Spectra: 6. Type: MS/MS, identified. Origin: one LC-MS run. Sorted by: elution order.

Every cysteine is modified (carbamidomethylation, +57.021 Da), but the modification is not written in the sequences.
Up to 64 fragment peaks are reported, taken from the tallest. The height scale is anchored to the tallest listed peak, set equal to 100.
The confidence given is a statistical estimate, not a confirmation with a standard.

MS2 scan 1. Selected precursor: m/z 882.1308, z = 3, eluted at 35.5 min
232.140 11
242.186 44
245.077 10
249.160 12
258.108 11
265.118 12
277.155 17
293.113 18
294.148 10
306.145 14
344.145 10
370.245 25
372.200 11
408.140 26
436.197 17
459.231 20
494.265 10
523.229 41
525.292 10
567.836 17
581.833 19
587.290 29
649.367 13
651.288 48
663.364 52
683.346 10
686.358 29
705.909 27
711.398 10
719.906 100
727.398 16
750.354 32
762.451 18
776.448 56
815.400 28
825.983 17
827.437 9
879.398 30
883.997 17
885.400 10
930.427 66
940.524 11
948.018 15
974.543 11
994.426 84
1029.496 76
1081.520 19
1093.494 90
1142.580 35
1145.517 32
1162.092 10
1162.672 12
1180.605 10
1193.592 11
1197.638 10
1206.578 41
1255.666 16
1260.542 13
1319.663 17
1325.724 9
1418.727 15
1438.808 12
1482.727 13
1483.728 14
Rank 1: LKQELDKHGIYLIVDEVQSGM[+15.9949]GR
Estimated confidence: 0.99
Mods: oxidation on M21 | Share of listed intensity explained: 79% | Backbone bonds with an ion: 15 of 22 | Source protein: 4-aminobutyrate aminotransferase (COPRO5265_1072, B5Y9D6) | Organism: Coprothermobacter proteolyticus | Observed mass: 2643.371 Da
Identified fragments: 232.140 -> y2+; 242.186 -> b2+; 245.077 -> internal DE; 249.160 -> internal IY-CO; 258.108 -> internal QE; 277.155 -> internal IY; 344.145 -> internal VDE; 370.245 -> b3+; 372.200 -> y4-CH4SO+; 436.197 -> y4+; 459.231 -> y5-CH4SO+; 523.229 -> y5+; 525.292 -> b9++; 581.833 -> b10++; 587.290 -> y6-CH4SO+; 651.288 -> y6+; 663.364 -> b11++; 686.358 -> y7-CH4SO+; 711.398 -> b12-NH3++; 719.906 -> b12++; 727.398 -> b6+; 750.354 -> y7+; 776.448 -> b13++; 815.400 -> y8-CH4SO+; 825.983 -> b14++; 879.398 -> y8+; 930.427 -> y9-CH4SO+; 948.018 -> b16++; 974.543 -> b8-H2O+; 994.426 -> y9+; 1029.496 -> y10-CH4SO+; 1093.494 -> y10+; 1142.580 -> y11-CH4SO+; 1193.592 -> y21-NH3++; 1206.578 -> y11+; 1255.666 -> y12-CH4SO+; 1319.663 -> y12+; 1325.724 -> b11+; 1418.727 -> y13-CH4SO+; 1438.808 -> b12+; 1482.727 -> y13+; 1483.728 -> y13+ 13C

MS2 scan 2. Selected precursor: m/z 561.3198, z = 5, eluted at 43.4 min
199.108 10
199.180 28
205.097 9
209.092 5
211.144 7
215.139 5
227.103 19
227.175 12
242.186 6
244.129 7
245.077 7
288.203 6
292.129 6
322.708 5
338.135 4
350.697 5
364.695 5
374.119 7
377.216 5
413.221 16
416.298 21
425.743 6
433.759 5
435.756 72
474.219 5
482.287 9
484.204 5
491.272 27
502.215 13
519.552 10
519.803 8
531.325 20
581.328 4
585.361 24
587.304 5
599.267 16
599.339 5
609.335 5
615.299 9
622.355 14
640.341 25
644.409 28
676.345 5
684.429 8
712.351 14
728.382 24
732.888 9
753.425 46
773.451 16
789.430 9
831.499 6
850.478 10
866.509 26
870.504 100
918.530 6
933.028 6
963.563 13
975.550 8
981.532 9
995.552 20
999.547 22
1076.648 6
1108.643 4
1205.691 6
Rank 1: ILKDEEPITVRPADLIEPELDKIR
Estimated confidence: 0.99
Mods: none | Share of listed intensity explained: 61% | Backbone bonds with an ion: 13 of 23 | Source protein: Conserved carboxylase region (Cthe_0701, A3DDA7) | Organism: Acetivibrio thermocellus | Observed mass: 2801.563 Da
Identified fragments: 199.108 -> internal EP-CO; 199.180 -> a2+; 209.092 -> internal EP-H2O; 211.144 -> internal PI; 215.139 -> internal IT; 227.103 -> internal EP; 227.175 -> b2+; 242.186 -> internal LK; 244.129 -> internal KD; 245.077 -> internal DE; 288.203 -> y2+; 322.708 -> y5++; 364.695 -> b6++; 374.119 -> internal DEE; 413.221 -> b7++; 416.298 -> y3+; 435.756 -> y7++; 491.272 -> y8-H2O++; 502.215 -> internal KDEE; 531.325 -> y4+; 581.328 -> b5-H2O+; 599.339 -> b5+; 622.355 -> y16+++; 644.409 -> y5+; 728.382 -> b6+; 773.451 -> y6+; 789.430 -> b14++; 870.504 -> y7+; 933.028 -> y16++; 981.532 -> y8-H2O+; 999.547 -> y8+

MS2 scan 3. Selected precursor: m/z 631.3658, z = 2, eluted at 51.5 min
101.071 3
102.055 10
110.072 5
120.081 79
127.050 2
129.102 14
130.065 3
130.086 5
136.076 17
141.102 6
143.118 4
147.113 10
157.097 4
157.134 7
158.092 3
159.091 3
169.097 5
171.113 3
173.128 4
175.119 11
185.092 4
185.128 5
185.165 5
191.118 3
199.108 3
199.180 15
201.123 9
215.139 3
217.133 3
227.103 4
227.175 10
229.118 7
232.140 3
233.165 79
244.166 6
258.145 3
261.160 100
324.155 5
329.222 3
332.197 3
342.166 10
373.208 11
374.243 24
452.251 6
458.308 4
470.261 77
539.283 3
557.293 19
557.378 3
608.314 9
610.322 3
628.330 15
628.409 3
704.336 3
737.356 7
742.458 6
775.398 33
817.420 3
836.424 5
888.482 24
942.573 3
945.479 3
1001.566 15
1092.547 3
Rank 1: LFILFASPPEK
Estimated confidence: 0.99
Mods: none | Share of listed intensity explained: 76% | Backbone bonds with an ion: 8 of 10 | Source protein: Leucine--tRNA ligase (leuS, A3DEU0) | Organism: Acetivibrio thermocellus | Observed mass: 1260.717 Da
Identified fragments: 102.055 -> E immonium; 120.081 -> F immonium; 129.102 -> y1-H2O+; 130.086 -> y1-NH3+; 147.113 -> y1+; 157.097 -> internal SP-CO; 185.092 -> internal SP; 199.108 -> internal PE-CO; 199.180 -> internal IL-CO; 227.103 -> internal PE; 227.175 -> internal IL; 233.165 -> a2+; 258.145 -> y2-H2O+; 261.160 -> b2+; 324.155 -> internal PPE; 332.197 -> internal LFA; 373.208 -> y3+; 374.243 -> b3+; 452.251 -> y4-H2O+; 470.261 -> y4+; 539.283 -> y5-H2O+; 557.293 -> y5+; 610.322 -> y6-H2O+; 628.330 -> y6+; 775.398 -> y7+; 888.482 -> y8+; 1001.566 -> y9+

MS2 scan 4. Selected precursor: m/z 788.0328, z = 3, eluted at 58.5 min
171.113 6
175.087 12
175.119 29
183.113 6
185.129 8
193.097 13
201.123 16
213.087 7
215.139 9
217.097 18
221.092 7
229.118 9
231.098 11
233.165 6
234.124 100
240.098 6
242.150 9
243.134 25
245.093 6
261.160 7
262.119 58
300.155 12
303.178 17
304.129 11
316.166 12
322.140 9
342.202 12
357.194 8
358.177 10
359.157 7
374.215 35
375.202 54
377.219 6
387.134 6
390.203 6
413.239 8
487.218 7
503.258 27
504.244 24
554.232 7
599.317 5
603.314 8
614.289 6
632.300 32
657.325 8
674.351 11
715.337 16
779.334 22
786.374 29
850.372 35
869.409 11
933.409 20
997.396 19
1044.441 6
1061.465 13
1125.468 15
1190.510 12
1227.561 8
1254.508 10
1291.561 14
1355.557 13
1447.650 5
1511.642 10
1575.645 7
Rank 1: NFLEVALGYTEQM[+15.9949]AM[+15.9949]EEAQR
Estimated confidence: 0.99
Mods: oxidation on M13 and oxidation on M15 | Share of listed intensity explained: 88% | Backbone bonds with an ion: 16 of 19 | Source protein: Glutamate synthase (NADPH), homotetrameric (Cthe_0372, A3DCD1) | Organism: Acetivibrio thermocellus | Observed mass: 2361.077 Da
Identified fragments: 171.113 -> internal VA; 175.119 -> y1+; 185.129 -> internal AL; 193.097 -> internal GY-CO; 201.123 -> internal EV-CO; 213.087 -> internal TE-H2O; 215.139 -> internal LE-CO; 221.092 -> internal GY; 229.118 -> internal EV; 231.098 -> internal TE; 233.165 -> internal FL-CO; 234.124 -> a2+; 242.150 -> internal ALG; 243.134 -> internal LE; 245.093 -> b2-NH3+; 261.160 -> internal FL; 262.119 -> b2+; 300.155 -> internal EVA; 303.178 -> y2+; 304.129 -> internal GYT-H2O; 322.140 -> internal GYT; 342.202 -> internal LEV; 357.194 -> b3-H2O+; 358.177 -> b3-NH3+; 359.157 -> internal TEQ; 374.215 -> y3+; 375.202 -> b3+; 390.203 -> internal FLE; 413.239 -> internal LEVA; 487.218 -> b4-NH3+; 503.258 -> y4+; 504.244 -> b4+; 554.232 -> y9-H2O++; 603.314 -> b5+; 614.289 -> y5-H2O+; 632.300 -> y5+; 657.325 -> b6-NH3+; 674.351 -> b6+; 715.337 -> y6-CH4SO+; 779.334 -> y6+; 786.374 -> y7-CH4SO+; 850.372 -> y7+; 933.409 -> y8-CH4SO+; 1061.465 -> y9-CH4SO+; 1125.468 -> y9+; 1190.510 -> y10-CH4SO+; 1254.508 -> y10+; 1291.561 -> y11-CH4SO+; 1355.557 -> y11+; 1511.642 -> y13-CH4SO+; 1575.645 -> y13+

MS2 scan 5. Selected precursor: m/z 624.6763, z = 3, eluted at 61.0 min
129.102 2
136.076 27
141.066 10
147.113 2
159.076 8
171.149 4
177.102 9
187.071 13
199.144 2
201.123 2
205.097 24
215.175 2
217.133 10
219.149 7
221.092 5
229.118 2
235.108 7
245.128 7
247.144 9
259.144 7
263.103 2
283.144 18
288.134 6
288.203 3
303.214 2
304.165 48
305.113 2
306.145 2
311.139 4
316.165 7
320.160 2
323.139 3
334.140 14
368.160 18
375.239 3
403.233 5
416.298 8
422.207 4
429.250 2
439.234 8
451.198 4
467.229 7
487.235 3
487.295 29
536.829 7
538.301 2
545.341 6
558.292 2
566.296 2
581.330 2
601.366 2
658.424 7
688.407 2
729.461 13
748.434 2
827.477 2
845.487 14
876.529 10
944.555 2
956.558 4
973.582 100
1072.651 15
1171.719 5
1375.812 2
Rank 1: ADFYGFVVPFAIELRK
Estimated confidence: 0.99
Mods: none | Share of listed intensity explained: 85% | Backbone bonds with an ion: 13 of 15 | Source protein: Pyruvate carboxyltransferase (Cthe_3157, A3DK73) | Organism: Acetivibrio thermocellus | Observed mass: 1871.007 Da
Identified fragments: 129.102 -> y1-H2O+; 136.076 -> Y immonium; 147.113 -> y1+; 159.076 -> a2+; 171.149 -> internal VV-CO; 177.102 -> internal GF-CO; 187.071 -> b2+; 199.144 -> internal VV; 205.097 -> internal GF; 217.133 -> internal PF-CO; 219.149 -> internal FV-CO; 221.092 -> internal YG; 235.108 -> internal DF-CO; 245.128 -> internal PF; 247.144 -> internal FV; 263.103 -> internal DF; 283.144 -> internal FY-CO; 303.214 -> y2+; 304.165 -> internal GFV; 306.145 -> a3+; 311.139 -> internal FY; 316.165 -> internal PFA; 334.140 -> b3+; 368.160 -> internal FYG; 403.233 -> internal GFVV; 416.298 -> y3+; 429.250 -> internal PFAI; 467.229 -> internal YGFV; 487.295 -> y8++; 536.829 -> y9++; 545.341 -> y4+; 558.292 -> internal PFAIE; 658.424 -> y5+; 688.407 -> y12++; 729.461 -> y6+; 876.529 -> y7+; 956.558 -> y8-NH3+; 973.582 -> y8+; 1072.651 -> y9+; 1171.719 -> y10+; 1375.812 -> y12+

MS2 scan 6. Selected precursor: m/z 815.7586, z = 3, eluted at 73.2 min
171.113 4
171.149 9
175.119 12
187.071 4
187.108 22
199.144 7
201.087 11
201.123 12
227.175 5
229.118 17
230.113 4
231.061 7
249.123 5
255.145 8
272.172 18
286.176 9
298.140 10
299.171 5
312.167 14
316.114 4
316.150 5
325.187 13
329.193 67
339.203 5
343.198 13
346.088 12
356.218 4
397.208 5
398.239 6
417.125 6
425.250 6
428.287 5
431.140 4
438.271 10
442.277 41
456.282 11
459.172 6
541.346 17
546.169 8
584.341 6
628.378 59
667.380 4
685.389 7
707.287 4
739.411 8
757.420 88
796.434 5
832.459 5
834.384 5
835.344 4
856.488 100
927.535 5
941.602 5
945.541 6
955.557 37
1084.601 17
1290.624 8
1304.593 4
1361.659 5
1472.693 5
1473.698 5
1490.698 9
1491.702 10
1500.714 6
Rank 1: SVVGLQTFIDDDAEVVESVIGPR
Estimated confidence: 0.99
Mods: none | Share of listed intensity explained: 94% | Backbone bonds with an ion: 19 of 22 | Source protein: Putative glucose-1-phosphate adenylyltransferase (COPRO5265_1136, B5Y9J8) | Organism: Coprothermobacter proteolyticus | Observed mass: 2444.254 Da
Identified fragments: 171.113 -> internal GL; 171.149 -> internal VV-CO; 175.119 -> y1+; 187.071 -> internal DA; 187.108 -> b2+; 199.144 -> internal VV; 201.087 -> internal AE; 201.123 -> internal ID-CO; 229.118 -> internal ID; 230.113 -> internal QT; 231.061 -> internal DD; 249.123 -> internal TF; 255.145 -> y2-NH3+; 272.172 -> y2+; 286.176 -> b3+; 298.140 -> internal VES-H2O; 299.171 -> internal GLQ; 312.167 -> y3-NH3+; 316.114 -> internal DAE; 316.150 -> internal VES; 325.187 -> b4-H2O+; 329.193 -> y3+; 343.198 -> b4+; 346.088 -> internal DDD; 398.239 -> internal VGLQ; 417.125 -> internal DDDA; 425.250 -> y4-NH3+; 428.287 -> a5+; 431.140 -> internal DDAE; 438.271 -> b5-H2O+; 442.277 -> y4+; 456.282 -> b5+; 459.172 -> internal IDDD; 541.346 -> y5+; 584.341 -> b6+; 628.378 -> y6+; 667.380 -> b7-H2O+; 685.389 -> b7+; 739.411 -> y7-H2O+; 757.420 -> y7+; 832.459 -> b8+; 856.488 -> y8+; 927.535 -> b9-H2O+; 945.541 -> b9+; 955.557 -> y9+; 1084.601 -> y10+; 1290.624 -> b12+; 1361.659 -> b13+; 1472.693 -> b14-H2O+; 1473.698 -> b14-H2O+ 13C; 1490.698 -> b14+; 1491.702 -> b14+ 13C; 1500.714 -> y14+

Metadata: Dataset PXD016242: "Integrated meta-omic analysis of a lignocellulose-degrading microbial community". Cells separated from substrate by centrifugation, bead-beating lysis, SDS-PAGE with each lane cut into 16 slices, in-gel trypsin digestion, C18 desalting; nanoLC-MS/MS on Q Exactive, 90 min gradient, data-dependent top-10, label-free quantification. Sample conditions: organism: SEM1b microbial consortium (Ruminiclostridium thermocellum, Coprothermobacter proteolyticus, Methanothermobacter thermautotrophicus and others); material: cells from culture; medium: spruce cellulose medium; time: 23 h. Protein cleavage by trypsin. Instrument used: Q Exactive. Fragmentation used: HCD.